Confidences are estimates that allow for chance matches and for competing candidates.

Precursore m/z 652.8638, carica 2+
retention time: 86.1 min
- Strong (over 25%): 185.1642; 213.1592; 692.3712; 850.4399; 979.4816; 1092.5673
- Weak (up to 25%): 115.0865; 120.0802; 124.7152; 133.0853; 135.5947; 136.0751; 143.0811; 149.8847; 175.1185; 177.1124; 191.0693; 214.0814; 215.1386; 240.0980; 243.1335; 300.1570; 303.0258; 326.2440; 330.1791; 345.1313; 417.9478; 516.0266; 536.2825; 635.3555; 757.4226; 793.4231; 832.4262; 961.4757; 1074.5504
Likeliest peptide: IVIEGTGVFVDR [possible]; else LVIEGTGVFVDR [possible]
I/L variants: identical fragment masses.
Ion assignments, assuming the first: 120.0802 = imm. F, 175.1185 = y1, 185.1642 = a2, 213.1592 = b2, 215.1386 = internal IE-CO, 243.1335 = internal IE, 300.1570 = internal IEG, 326.2440 = b3, 536.2825 = y4, 635.3555 = y5, 692.3712 = y6, 793.4231 = y7, 832.4262 = y8-H2O, 850.4399 = y8, 961.4757 = y9-H2O, 979.4816 = y9, 1074.5504 = y10-H2O, 1092.5673 = y10

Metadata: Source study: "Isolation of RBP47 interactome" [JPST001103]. Sample from Arabidopsis thaliana. Conditions of this sample: material: leaf; extract: anti-GFP immunoprecipitate, on-bead tryptic digest. The peptides come from proteins digested with trypsin. The experiment used LTQ Orbitrap as its mass spectrometer.